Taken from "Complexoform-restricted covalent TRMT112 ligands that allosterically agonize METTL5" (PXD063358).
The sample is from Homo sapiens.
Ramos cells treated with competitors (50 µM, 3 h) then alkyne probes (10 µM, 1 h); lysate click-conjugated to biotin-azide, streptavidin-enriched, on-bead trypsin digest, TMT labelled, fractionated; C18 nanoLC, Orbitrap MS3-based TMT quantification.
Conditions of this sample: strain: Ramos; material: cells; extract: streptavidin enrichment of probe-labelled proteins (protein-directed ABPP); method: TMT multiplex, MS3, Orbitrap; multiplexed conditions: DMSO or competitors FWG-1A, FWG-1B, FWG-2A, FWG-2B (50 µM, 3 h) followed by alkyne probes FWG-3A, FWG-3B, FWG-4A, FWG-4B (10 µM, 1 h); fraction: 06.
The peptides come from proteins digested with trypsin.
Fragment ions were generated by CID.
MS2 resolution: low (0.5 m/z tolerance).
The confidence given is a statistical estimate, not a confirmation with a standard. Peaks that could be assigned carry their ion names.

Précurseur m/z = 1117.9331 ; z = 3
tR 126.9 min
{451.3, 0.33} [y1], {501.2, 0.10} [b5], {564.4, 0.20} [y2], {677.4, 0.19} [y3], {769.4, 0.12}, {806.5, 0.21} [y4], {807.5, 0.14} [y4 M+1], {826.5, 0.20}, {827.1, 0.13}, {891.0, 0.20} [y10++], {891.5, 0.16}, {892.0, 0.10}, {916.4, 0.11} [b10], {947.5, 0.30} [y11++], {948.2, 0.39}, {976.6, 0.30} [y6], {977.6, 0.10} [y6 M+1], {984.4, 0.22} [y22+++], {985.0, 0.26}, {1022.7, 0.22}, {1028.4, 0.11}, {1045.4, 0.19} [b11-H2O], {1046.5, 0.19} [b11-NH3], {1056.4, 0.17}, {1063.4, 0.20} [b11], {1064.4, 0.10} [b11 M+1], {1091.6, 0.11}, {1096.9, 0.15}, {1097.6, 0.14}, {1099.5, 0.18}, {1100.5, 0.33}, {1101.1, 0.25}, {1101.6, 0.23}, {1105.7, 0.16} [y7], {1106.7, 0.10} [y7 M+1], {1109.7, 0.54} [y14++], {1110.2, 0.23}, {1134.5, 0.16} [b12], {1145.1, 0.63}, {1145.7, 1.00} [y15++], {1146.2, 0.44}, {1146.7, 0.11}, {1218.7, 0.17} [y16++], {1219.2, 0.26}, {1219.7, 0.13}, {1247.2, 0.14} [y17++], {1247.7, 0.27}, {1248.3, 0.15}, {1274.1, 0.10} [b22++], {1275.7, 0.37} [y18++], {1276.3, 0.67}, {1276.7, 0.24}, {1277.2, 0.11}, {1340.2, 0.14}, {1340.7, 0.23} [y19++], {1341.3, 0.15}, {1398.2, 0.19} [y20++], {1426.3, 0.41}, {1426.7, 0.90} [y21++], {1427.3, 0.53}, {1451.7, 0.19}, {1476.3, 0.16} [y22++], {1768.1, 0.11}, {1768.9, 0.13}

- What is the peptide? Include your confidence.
  DATNVGDEGGFAPNILENK[TMTpro]EGLELLK[TMTpro] (very strong, 99%)